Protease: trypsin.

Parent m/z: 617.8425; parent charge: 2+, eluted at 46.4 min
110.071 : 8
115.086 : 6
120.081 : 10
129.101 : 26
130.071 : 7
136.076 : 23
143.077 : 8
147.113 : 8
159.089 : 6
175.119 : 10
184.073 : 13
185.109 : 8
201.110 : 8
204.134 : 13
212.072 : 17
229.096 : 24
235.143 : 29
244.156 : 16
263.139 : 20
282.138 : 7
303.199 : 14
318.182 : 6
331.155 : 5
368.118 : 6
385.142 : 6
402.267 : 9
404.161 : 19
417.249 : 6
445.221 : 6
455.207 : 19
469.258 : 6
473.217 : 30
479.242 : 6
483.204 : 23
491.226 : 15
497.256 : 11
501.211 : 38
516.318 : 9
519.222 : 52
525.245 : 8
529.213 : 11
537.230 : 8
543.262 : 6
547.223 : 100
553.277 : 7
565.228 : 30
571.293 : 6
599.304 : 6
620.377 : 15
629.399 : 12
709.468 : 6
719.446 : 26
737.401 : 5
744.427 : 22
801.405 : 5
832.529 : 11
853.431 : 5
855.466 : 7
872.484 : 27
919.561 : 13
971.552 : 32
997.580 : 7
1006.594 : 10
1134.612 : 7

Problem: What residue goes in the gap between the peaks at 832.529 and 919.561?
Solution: The difference is 87.032, which corresponds to serine (S), residue mass 87.032.

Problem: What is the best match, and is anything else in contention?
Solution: NNSSIVAFVVGK
ID confidence: near certain, 99%

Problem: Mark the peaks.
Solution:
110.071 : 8 n/a
115.086 : 6 n/a
120.081 : 10 F immonium
129.101 : 26 y1-H2O
130.071 : 7 n/a
136.076 : 23 n/a
143.077 : 8 n/a
147.113 : 8 y1
159.089 : 6 n/a
175.119 : 10 n/a
184.073 : 13 n/a
185.109 : 8 n/a
201.110 : 8 n/a
204.134 : 13 y2
212.072 : 17 n/a
229.096 : 24 b2
235.143 : 29 n/a
244.156 : 16 n/a
263.139 : 20 n/a
282.138 : 7 n/a
303.199 : 14 n/a
318.182 : 6 n/a
331.155 : 5 n/a
368.118 : 6 n/a
385.142 : 6 b4-H2O
402.267 : 9 y4
404.161 : 19 n/a
417.249 : 6 n/a
445.221 : 6 n/a
455.207 : 19 n/a
469.258 : 6 n/a
473.217 : 30 n/a
479.242 : 6 n/a
483.204 : 23 n/a
491.226 : 15 n/a
497.256 : 11 n/a
501.211 : 38 n/a
516.318 : 9 n/a
519.222 : 52 n/a
525.245 : 8 n/a
529.213 : 11 n/a
537.230 : 8 n/a
543.262 : 6 n/a
547.223 : 100 n/a
553.277 : 7 n/a
565.228 : 30 n/a
571.293 : 6 n/a
599.304 : 6 n/a
620.377 : 15 y6
629.399 : 12 n/a
709.468 : 6 n/a
719.446 : 26 y7
737.401 : 5 n/a
744.427 : 22 n/a
801.405 : 5 n/a
832.529 : 11 y8
853.431 : 5 n/a
855.466 : 7 n/a
872.484 : 27 n/a
919.561 : 13 y9
971.552 : 32 n/a
997.580 : 7 n/a
1006.594 : 10 y10
1134.612 : 7 n/a

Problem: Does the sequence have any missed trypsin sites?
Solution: Missed sites: 0.